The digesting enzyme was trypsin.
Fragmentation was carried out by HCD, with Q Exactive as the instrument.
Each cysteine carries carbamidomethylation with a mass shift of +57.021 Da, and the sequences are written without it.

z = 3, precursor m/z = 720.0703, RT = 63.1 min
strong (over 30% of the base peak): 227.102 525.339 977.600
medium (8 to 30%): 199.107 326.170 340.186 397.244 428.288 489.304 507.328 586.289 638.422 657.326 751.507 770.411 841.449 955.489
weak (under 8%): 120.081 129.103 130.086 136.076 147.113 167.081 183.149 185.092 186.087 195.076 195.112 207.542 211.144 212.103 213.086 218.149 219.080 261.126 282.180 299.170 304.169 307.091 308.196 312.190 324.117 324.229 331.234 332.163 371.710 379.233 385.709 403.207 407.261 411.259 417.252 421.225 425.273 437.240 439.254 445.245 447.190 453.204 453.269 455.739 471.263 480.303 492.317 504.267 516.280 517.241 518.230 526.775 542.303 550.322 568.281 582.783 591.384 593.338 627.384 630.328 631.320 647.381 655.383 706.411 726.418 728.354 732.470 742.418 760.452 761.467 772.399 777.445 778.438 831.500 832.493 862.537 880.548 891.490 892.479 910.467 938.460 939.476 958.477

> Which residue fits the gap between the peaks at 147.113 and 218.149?
The residue mass of alanine (A) is 71.037, which matches the gap of 71.036.

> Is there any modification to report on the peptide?
Yes, it has oxidation on M5.

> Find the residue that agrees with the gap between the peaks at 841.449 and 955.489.
It works out to 114.040, which fits asparagine (N) (residue mass 114.043).

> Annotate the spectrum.
- y1 +K, 147.113
- y2 +A, 218.149
- y3 +L, 331.234
- y4 +P, 428.288
- y5 +P, 525.339
- y6 +L, 638.422
- y7 +I, 751.507
- y8 +E, 880.548
- y9 +P, 977.600
- y9^2, 489.304
- b2 +DP, 213.086
- b3 +L, 326.170
- b4 +I, 439.254
- b5 +M(ox), 586.289
- b6 +A, 657.326
- b7 +L, 770.411
- b8 +A, 841.449
- b9 +N, 955.489
- y1-H2O, 129.103
- y1-NH3, 130.086
- y4-NH3, 411.259
- y8-H2O, 862.537
- y9-H2O^2, 480.303
- y15-NH3^2, 778.438
- b2-H2O, 195.076
- b5-H2O, 568.281
- b7-CH4SO, 706.411
- b8-CH4SO, 777.445
- b9-CH4SO, 891.490
- b9-NH3, 938.460
- a2, 185.092
- a7, 742.418
- int PL-CO, 183.149
- int AN, 186.087
- int PP, 195.112
- int PE-CO, 199.107
- int PL, 211.144
- int NP, 212.103
- int M(ox)A, 219.080
- int PE, 227.102
- int IM(ox), 261.126
- int PLA, 282.180
- int LAN, 299.170
- int LPP, 308.196
- int PLI, 324.229
- int IM(ox)A, 332.163
- int PEI, 340.186
- int PPLA, 379.233
- int LIM(ox)A, 445.245
- int PEIL, 453.269
- int PLIM(ox), 471.263
- int PLIM(ox)A, 542.303
- int PEILP, 550.322
- int PLIM(ox)AL, 655.383

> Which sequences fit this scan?
DPLIM(ox)ALANPEPEILPPLAK 0.99

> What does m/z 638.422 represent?
m/z 638.422 is y6: the last 6 residues (LPPLAK), charge 1+.